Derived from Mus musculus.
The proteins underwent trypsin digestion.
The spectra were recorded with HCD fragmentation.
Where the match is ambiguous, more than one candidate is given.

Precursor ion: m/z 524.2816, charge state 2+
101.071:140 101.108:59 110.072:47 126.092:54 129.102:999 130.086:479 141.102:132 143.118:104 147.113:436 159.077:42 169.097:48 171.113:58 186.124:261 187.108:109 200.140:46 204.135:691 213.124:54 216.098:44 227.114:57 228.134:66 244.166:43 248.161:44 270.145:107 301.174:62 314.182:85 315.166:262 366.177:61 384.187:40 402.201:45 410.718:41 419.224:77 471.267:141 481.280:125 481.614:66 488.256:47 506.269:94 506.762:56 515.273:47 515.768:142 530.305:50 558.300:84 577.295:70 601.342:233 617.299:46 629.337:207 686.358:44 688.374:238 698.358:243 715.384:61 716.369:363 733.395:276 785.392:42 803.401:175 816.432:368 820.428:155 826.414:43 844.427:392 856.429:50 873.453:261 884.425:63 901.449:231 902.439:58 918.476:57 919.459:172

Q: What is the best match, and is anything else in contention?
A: GGISRSASQGK (very strong, 99%)

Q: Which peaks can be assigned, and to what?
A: imm(Q) 101.071; imm(K) 101.108; y1-H2O 129.102; y1-NH3 130.086; int GI-CO 143.118; y1 147.113; int SA 159.077; int GI 171.113; y2-H2O 186.124; y2-NH3 187.108; a3 200.140; y2 204.135; int SQ 216.098; b3 228.134; y3-H2O 314.182; b4 315.166; y4-NH3 402.201; y8++ 410.718; y4 419.224; b5 471.267; prec-H2O++ 515.273; prec-NH3++ 515.768; a6 530.305; b6 558.300; y6 577.295; a7 601.342; b7 629.337; a8 688.374; b8-H2O 698.358; y7-H2O 715.384; b8 716.369; y7 733.395; y8-NH3 803.401; a9 816.432; y8 820.428; b9-H2O 826.414; b9 844.427; a10 873.453; b10-NH3 884.425; b10 901.449

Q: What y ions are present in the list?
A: y1, y2, y4, y6, y7 and y8.